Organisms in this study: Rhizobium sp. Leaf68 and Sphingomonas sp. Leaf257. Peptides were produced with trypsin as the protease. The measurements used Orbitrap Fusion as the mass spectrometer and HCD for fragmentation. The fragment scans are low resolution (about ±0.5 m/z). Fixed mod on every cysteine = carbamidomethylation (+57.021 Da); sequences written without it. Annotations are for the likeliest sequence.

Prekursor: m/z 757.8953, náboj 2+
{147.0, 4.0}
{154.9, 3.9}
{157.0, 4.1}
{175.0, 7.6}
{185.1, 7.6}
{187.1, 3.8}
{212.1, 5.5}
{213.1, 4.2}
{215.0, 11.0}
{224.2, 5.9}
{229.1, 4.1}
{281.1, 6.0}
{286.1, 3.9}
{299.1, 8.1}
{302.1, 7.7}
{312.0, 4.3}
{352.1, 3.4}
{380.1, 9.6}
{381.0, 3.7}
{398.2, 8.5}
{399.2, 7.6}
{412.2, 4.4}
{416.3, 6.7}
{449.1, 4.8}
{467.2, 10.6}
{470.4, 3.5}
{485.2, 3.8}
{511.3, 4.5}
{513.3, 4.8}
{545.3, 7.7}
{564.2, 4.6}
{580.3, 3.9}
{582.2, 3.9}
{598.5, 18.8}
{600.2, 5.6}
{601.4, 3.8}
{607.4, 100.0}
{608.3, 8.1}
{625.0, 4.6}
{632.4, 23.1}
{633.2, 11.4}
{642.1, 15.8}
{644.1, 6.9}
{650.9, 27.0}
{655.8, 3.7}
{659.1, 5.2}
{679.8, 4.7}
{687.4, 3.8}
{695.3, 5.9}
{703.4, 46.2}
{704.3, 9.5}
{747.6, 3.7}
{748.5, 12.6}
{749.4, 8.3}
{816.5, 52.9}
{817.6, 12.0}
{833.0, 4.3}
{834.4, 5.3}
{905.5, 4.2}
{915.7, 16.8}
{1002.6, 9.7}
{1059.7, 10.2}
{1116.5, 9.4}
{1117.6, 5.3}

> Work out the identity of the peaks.
y1 = 175.0; a2 = 187.1; b2 = 215.0; b3 = 302.1; y3-H2O = 398.2; y3 = 416.3; a6 = 485.2; b6 = 513.3; y4 = 545.3; b7-H2O = 582.2; y12-H2O 2+ = 598.5; b7 = 600.2; y12 2+ = 607.4; y5 = 632.4; y5 13C = 633.2; y13-H2O 2+ = 642.1; y13 2+ = 650.9; y6 = 703.4; y6 13C = 704.3; y7 = 816.5; y7 13C = 817.6; y8 = 915.7; y9 = 1002.6; y10 = 1059.7; y11 = 1116.5; y11 13C = 1117.6

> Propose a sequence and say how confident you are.
VDSPGGSVLASEQIR (prob. 0.99)

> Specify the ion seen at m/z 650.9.
The signal at m/z 650.9 corresponds to y13 2+, namely the last 13 residues (SPGGSVLASEQIR), charge 2+.

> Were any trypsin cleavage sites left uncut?
None were missed.

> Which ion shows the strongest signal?
That peak, m/z 607.4, is y12 2+: the last 12 residues (PGGSVLASEQIR), charge 2+.

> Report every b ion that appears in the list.
b2, b3, b6 and b7.